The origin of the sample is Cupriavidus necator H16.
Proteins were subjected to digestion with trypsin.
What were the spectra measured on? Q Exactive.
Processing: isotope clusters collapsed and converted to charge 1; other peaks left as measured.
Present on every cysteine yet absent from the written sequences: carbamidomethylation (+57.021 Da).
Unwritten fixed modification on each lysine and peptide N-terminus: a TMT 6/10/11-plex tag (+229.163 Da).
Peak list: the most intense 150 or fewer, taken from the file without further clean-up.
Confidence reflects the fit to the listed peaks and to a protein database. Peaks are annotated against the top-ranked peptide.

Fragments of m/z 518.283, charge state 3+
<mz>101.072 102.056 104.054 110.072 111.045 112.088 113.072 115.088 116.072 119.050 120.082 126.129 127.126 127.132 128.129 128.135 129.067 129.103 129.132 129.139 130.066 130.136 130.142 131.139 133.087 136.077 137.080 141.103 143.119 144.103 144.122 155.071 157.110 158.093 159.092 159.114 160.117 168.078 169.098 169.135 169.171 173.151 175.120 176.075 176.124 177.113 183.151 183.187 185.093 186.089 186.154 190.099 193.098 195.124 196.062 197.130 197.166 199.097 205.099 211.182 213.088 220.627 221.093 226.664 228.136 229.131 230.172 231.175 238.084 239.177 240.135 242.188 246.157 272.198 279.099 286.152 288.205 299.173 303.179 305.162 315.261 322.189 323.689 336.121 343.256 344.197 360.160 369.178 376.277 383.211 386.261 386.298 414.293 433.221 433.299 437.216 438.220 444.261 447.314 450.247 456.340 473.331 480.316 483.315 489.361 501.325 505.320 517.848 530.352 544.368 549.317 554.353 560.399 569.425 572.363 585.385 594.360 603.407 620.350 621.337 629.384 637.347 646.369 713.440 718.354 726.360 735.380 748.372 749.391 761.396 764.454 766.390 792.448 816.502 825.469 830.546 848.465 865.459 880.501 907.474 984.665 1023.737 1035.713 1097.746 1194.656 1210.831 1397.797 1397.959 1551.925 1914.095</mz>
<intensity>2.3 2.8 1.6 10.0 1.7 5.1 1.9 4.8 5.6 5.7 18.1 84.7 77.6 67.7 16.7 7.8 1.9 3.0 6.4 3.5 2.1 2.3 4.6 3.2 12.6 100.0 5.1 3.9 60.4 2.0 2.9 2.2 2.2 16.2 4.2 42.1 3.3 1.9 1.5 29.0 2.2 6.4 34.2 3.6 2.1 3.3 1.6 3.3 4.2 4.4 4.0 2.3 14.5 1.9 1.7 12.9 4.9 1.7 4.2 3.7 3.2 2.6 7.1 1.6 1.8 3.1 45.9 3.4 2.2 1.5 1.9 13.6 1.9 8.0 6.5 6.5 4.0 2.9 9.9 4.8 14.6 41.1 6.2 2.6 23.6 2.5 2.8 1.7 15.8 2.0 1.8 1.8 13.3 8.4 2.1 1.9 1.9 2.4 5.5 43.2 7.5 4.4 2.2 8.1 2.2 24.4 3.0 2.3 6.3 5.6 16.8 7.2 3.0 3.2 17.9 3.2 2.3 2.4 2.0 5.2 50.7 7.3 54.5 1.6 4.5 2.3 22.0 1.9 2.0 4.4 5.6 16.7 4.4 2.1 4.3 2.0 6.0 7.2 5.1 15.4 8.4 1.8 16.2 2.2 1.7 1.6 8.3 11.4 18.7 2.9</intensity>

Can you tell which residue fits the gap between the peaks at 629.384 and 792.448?
The gap comes to 163.064. The residue that fits is tyrosine (Y), residue mass 163.063.

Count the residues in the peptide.
13 residues.

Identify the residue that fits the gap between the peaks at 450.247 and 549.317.
gap=99.070; residue=valine (V); residue mass=99.068

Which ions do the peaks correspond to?
- 175.120: y1
- 246.157: y2
- 303.179: y3
- 450.247: y4
- 549.317: y5
- 646.369: y6
- 323.689: y6 2+
- 761.396: y7
- 343.256: b1
- 414.293: b2
- 501.325: b3
- 572.363: b4
- 629.384: b5
- 792.448: b6
- 907.474: b7
- 157.110: y1-H2O
- 158.093: y1-NH3
- 229.131: y2-NH3
- 286.152: y3-NH3
- 433.221: y4-NH3
- 483.315: b3-H2O
- 554.353: b4-H2O
- 315.261: a1
- 386.298: a2
- 473.331: a3
- 544.368: a4
- 764.454: a6
- 101.072: internal-AG-CO
- 129.067: internal-AG
- 169.135: internal-PV-CO
- 185.093: internal-DP-CO
- 193.098: internal-GY-CO
- 197.130: internal-PV
- 205.099: internal-FG
- 213.088: internal-DP
- 221.093: internal-GY
- 279.099: internal-YD
- 336.121: internal-GYD
- 344.197: internal-PVF
- 112.088: imm R-NH3
- 120.082: imm F
- 136.077: imm Y
- 230.172: cleaved tag
- 126.129: reporter
- 127.126: reporter
- 127.132: reporter
- 128.129: reporter
- 128.135: reporter
- 129.132: reporter
- 129.139: reporter
- 130.136: reporter
- 130.142: reporter
- 131.139: reporter
- 137.080: imm Y isotope
- 176.124: y1 isotope
- 231.175: cleaved tag isotope

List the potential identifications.
IASAGYDPVFGAR
Estimated confidence: 0.99

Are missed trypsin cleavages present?
No missed cleavages.